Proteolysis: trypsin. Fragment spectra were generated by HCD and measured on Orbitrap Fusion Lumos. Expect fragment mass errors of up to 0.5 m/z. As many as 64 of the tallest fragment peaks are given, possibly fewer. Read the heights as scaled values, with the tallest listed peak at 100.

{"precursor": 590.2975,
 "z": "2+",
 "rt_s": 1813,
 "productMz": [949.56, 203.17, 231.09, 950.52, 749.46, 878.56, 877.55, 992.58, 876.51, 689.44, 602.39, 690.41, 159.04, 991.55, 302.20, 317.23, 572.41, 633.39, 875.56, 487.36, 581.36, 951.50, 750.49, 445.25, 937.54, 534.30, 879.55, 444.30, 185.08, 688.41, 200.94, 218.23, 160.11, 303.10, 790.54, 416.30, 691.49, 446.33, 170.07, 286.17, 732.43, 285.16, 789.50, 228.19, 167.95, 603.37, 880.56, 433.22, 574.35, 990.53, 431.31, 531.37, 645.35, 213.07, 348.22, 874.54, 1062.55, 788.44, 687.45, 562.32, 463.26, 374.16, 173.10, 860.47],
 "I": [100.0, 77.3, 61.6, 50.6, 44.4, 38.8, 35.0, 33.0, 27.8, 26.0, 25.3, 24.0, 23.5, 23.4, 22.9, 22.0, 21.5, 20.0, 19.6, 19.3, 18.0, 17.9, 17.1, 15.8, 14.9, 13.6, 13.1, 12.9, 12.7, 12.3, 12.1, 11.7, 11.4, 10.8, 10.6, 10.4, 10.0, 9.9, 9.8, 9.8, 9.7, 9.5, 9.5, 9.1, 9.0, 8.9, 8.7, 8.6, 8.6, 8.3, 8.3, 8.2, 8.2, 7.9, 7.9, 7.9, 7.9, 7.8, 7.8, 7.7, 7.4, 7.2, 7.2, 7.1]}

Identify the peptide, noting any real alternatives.
TEAEFDAVVAK [almost certain]

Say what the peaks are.
203.17	a2
213.07	b2-H2O
218.23	y2
231.09	b2
302.20	b3
317.23	y3
416.30	y4
431.31	b4
487.36	y5
581.36	p-H2O++
602.39	y6
603.37	y6 M+1
732.43	y7-NH3
749.46	y7
750.49	y7 M+1
860.47	y8-H2O
878.56	y8
879.55	y8 M+1
949.56	y9
950.52	y9 M+1

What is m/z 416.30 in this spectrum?
The peak at m/z 416.30 is y4: the last 4 residues (VVAK), charge 1+.